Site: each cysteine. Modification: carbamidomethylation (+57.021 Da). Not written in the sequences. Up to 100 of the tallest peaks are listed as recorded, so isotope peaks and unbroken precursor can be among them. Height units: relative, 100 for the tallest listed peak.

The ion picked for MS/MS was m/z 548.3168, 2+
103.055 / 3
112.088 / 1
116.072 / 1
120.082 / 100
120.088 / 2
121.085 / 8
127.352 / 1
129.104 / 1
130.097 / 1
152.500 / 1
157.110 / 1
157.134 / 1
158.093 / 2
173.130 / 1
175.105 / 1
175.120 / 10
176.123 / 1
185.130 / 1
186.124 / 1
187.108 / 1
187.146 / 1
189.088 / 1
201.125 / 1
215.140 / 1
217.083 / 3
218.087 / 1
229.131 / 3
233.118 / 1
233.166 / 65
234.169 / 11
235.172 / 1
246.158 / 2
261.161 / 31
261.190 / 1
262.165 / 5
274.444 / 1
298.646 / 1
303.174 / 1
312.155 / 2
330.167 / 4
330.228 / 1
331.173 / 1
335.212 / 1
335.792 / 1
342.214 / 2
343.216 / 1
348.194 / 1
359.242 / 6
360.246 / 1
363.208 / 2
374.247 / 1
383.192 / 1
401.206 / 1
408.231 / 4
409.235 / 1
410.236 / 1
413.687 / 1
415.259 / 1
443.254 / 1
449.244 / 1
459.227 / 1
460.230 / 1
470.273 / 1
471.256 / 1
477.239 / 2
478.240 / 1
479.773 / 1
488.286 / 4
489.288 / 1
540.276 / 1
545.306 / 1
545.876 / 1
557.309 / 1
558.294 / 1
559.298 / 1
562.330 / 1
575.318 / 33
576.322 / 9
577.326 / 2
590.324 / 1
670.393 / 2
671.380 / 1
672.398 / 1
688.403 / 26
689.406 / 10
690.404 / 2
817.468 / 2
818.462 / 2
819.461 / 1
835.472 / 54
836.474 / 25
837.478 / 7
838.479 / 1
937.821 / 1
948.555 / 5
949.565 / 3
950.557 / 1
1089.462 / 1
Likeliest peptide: FLFLSEIAR (almost certain, 99%)
Modified residues: none; Elemental formula: C53H82N12O13; Mass error: +6.0 ppm; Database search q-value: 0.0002; Species: Candida albicans; Observed mass: 1094.619 Da
Ion assignments:
112.09 → imm. R-NH3
120.08 → imm. F
121.09 → imm. F isotope
157.11 → y1-H2O
157.13 → internal IA-CO
158.09 → y1-NH3
173.13 → internal LS-CO
175.12 → y1
176.12 → y1 isotope
185.13 → internal IA
189.09 → internal SE-CO
201.13 → internal LS
217.08 → internal SE
218.09 → internal SE isotope
229.13 → y2-NH3
233.17 → a2
234.17 → a2 isotope
235.17 → a2 2nd isotope
246.16 → y2
261.16 → b2
262.17 → b2 isotope
312.16 → internal LSE-H2O
330.17 → internal LSE
331.17 → internal LSE isotope
342.21 → y3-NH3
343.22 → y3-NH3 isotope
348.19 → internal FLS
359.24 → y3
360.25 → y3 isotope
374.25 → internal LFL
401.21 → internal SEIA
408.23 → b3
409.24 → b3 isotope
410.24 → b3 2nd isotope
443.25 → internal LSEI
470.27 → y4-H2O
471.26 → y4-NH3
477.24 → internal FLSE
478.24 → internal FLSE isotope
488.29 → y4
489.29 → y4 isotope
557.31 → y5-H2O
558.29 → y5-NH3
559.30 → y5-NH3 isotope
575.32 → y5
576.32 → y5 isotope
577.33 → y5 2nd isotope
670.39 → y6-H2O
671.38 → y6-NH3
688.40 → y6
689.41 → y6 isotope
690.40 → y6 2nd isotope
817.47 → y7-H2O
835.47 → y7
836.47 → y7 isotope
837.48 → y7 2nd isotope
838.48 → y7 3rd isotope
948.56 → y8
949.57 → y8 isotope

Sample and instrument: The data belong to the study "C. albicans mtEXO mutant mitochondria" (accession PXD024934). The material is from Candida albicans. Cleavage enzyme: trypsin. Acquired on LTQ Orbitrap Elite with HCD.